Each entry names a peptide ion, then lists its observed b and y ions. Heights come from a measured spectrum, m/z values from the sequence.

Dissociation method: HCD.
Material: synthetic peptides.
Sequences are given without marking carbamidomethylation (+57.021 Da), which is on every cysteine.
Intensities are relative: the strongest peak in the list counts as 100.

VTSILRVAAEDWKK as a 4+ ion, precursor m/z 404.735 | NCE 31
147.113	22	y1
201.123	23	b2
231.147	10	y3²⁺
275.208	16	y2
288.661	4	y4²⁺
335.716	2	b6²⁺
353.182	1	y5²⁺
388.701	4	y6²⁺
401.239	1	b4
405.900	2	y10³⁺
443.594	6	y11³⁺
461.287	30	y3
472.605	8	y12³⁺
506.288	3	y13³⁺
551.804	9	y9²⁺
576.314	14	y4
608.346	100	y10²⁺
664.888	64	y11²⁺
670.425	2	b6
705.357	10	y5
708.404	47	y12²⁺
776.394	12	y6
847.431	4	y7
946.499	2	y8

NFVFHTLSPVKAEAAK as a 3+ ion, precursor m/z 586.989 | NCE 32
147.113	30	y1
218.150	14	y2
262.119	88	b2
289.187	20	y3
309.184	7	y6²⁺
361.187	54	b3
407.245	38	y8²⁺
418.230	12	y4
450.761	20	y9²⁺
473.743	2	b8²⁺
489.267	39	y5
507.303	4	y10²⁺
557.827	25	y11²⁺
617.362	100	y6
626.356	88	y12²⁺
645.314	7	b5
671.369	2	b12²⁺
699.891	79	y13²⁺
716.430	12	y7
746.362	9	b6
749.425	82	y14²⁺
771.409	4	b14²⁺
813.483	57	y8
822.959	12	y15²⁺
859.446	7	b7
900.515	46	y9
946.478	14	b8
1013.599	29	y10
1114.647	43	y11
1142.599	7	b10
1251.706	4	y12

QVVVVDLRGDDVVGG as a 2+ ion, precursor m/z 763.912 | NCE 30
133.061	13	y2
228.134	100	b2
232.129	29	y3
327.203	65	b3
331.198	1	y4
426.271	20	b4
525.340	4	b5
598.817	16	b11²⁺
640.366	2	b6
648.351	8	b12²⁺
774.374	8	y8
887.458	52	y9
909.552	4	b8
966.573	2	b9
1002.485	45	y10
1101.553	66	y11
1196.627	18	b11
1200.622	74	y12
1295.695	21	b12
1299.690	97	y13
1394.764	2	b13
1398.759	3	y14

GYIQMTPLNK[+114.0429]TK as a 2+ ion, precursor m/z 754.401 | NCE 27
147.113	5	y1
221.092	13	b2
334.176	16	b3
407.743	3	y6²⁺
462.235	8	b4
490.298	4	y3
587.816	7	y9²⁺
593.275	9	b5
604.341	9	y4
644.358	11	y10²⁺
694.323	10	b6
814.478	100	y6
915.526	61	y7
1046.566	59	y8
1174.625	26	y9

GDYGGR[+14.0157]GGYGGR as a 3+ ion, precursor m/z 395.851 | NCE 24
173.056	6	b2
289.162	2	y3
397.207	18	y8²⁺
425.718	100	y9²⁺
507.249	78	y10²⁺
564.763	1	y11²⁺
566.268	1	y6

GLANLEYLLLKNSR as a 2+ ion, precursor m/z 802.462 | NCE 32
171.113	49	b2
175.119	22	y1
242.150	19	b3
262.151	53	y2
356.193	28	b4
376.194	78	y3
469.277	14	b5
503.806	8	y8²⁺
504.289	52	y4
617.373	52	y5
624.869	17	y10²⁺
681.891	24	y11²⁺
717.409	15	y12²⁺
730.457	66	y6
773.951	7	y13²⁺
843.541	51	y7
874.467	8	b8
1006.604	91	y8
1135.647	100	y9
1248.731	36	y10
1362.774	15	y11
1433.811	10	y12

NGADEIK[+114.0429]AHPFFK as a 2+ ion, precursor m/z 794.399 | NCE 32
147.113	19	y1
172.072	30	b2
243.109	27	b3
294.181	34	y2
441.250	13	y3
487.178	26	b5
538.302	100	y4
675.361	30	y5
708.867	25	y11²⁺
737.378	30	y12²⁺
746.398	39	y6
988.536	71	y7
1050.496	35	b9
1101.620	44	y8
1345.690	33	y10

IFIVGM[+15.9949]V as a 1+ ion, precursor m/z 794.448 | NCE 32
261.160	100	b2
265.122	21	y2
322.143	27	y3
374.244	50	b3
421.212	16	y4
473.312	3	b4
530.334	3	b5
534.296	7	y5
677.369	2	b6
681.364	1	y6

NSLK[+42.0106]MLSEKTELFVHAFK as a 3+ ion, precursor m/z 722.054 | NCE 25
147.113	6	y1
202.082	25	b2
294.181	4	y2
315.166	20	b3
365.218	5	y3
485.272	20	b4
502.277	7	y4
537.287	4	b9²⁺
601.346	12	y5
652.332	7	b11²⁺
718.383	30	y12²⁺
748.414	19	y6
774.925	41	y13²⁺
840.445	78	y14²⁺
861.498	6	y7
925.498	100	y15²⁺
982.040	45	y16²⁺
990.541	6	y8
1025.556	8	y17²⁺

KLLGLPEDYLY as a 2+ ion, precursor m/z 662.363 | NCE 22
182.081	65	y1
242.186	2	b2
295.165	29	y2
355.270	6	b3
412.292	3	b4
433.753	4	b8²⁺
458.229	1	y3
515.284	28	b9²⁺
525.376	68	b5
571.826	32	b10²⁺
751.471	5	b7
799.351	58	y6
866.498	20	b8
912.435	1	y7
969.456	3	y8
1029.562	100	b9
1082.540	2	y9
1142.646	77	b10

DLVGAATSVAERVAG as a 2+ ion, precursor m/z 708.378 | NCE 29
147.076	4	y2
229.118	100	b2
246.145	2	y3
328.187	28	b3
385.208	18	b4
402.246	13	y4
456.245	25	b5
527.282	18	b6
531.289	14	y5
544.788	1	y12²⁺
585.809	16	b12²⁺
594.323	6	y13²⁺
602.326	40	y6
628.330	8	b7
635.344	2	b13²⁺
670.862	1	b14²⁺
701.394	24	y7
715.362	5	b8
788.426	40	y8
814.430	10	b9
885.468	6	b10
889.474	63	y9
960.511	58	y10
1031.548	17	y11
1088.569	87	y12
1170.611	5	b12
1187.638	10	y13
1269.680	2	b13

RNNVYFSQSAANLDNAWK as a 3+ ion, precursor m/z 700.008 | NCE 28
147.113	13	y1
242.635	5	b4²⁺
324.167	10	b5²⁺
333.192	17	y2
385.194	9	b3
397.701	15	b6²⁺
404.229	8	y3
441.217	14	b7²⁺
484.263	63	b4
505.246	2	b8²⁺
518.272	18	y4
548.762	25	b9²⁺
584.281	2	b10²⁺
609.299	2	y11²⁺
633.299	37	y5
647.326	100	b5
733.363	8	b13²⁺
746.383	26	y6
794.394	82	b6
860.426	52	y7
881.426	32	b7
883.416	11	b16²⁺
914.437	9	y16²⁺
931.463	75	y8
1002.500	37	y9
1009.485	18	b8
1089.532	47	y10
1096.517	8	b9
1167.554	8	b10
1217.591	2	y11
1238.591	3	b11
1304.623	5	y12

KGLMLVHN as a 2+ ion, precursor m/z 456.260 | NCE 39
133.061	23	y1
186.124	12	b2
270.120	100	y2
299.208	8	b3
369.188	17	y3
430.248	10	b4
482.272	9	y4
543.332	17	b5
613.313	8	y5
642.401	19	b6
726.397	2	y6
783.418	10	y7